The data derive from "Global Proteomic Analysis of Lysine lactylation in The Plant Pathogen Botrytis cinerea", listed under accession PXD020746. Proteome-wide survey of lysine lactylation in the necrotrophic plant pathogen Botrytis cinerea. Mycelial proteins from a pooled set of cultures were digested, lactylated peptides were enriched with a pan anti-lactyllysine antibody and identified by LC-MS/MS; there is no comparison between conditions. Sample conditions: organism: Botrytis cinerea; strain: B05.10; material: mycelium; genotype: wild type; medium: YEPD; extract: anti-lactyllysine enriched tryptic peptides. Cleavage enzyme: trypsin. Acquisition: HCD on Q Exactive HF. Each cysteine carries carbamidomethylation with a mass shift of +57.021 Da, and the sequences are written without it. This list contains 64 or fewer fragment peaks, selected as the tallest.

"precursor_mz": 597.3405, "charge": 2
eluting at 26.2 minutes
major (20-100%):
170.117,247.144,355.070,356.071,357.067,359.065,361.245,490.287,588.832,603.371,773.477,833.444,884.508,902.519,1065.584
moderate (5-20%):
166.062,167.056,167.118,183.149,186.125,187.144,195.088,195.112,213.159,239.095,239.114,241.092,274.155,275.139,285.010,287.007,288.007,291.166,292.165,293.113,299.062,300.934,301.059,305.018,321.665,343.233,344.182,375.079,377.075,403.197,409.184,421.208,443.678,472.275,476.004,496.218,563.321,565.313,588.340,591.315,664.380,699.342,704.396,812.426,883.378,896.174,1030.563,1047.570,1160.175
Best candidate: KYEGLLEK[hydroxyisobutyryl]K
Match probability: 90%
Modifications: hydroxyisobutyrylation on K8
Mass error: -3.3 ppm
Matched intensity: 53%
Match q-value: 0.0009
Neutral mass: 1192.666 Da
Residues whose order the peaks leave open: G4-L5
Interpreted peaks:
b2-H2O+	274.155
b2-NH3+	275.139
b2+	292.165
internal YE	293.113
y2-H2O+	343.233
internal EK[hydroxyisobutyryl]	344.182
y2+	361.245
b3-H2O+	403.197
b3+	421.208
y3-H2O+	472.275
y3+	490.287
a5+	563.321
p-H2O++	588.340
p-NH3++	588.832
b5+	591.315
y4+	603.371
b6+	704.396
y6+	773.477
b7+	833.444
y7-H2O+	884.508
y7+	902.519
b8+	1047.570
y8+	1065.584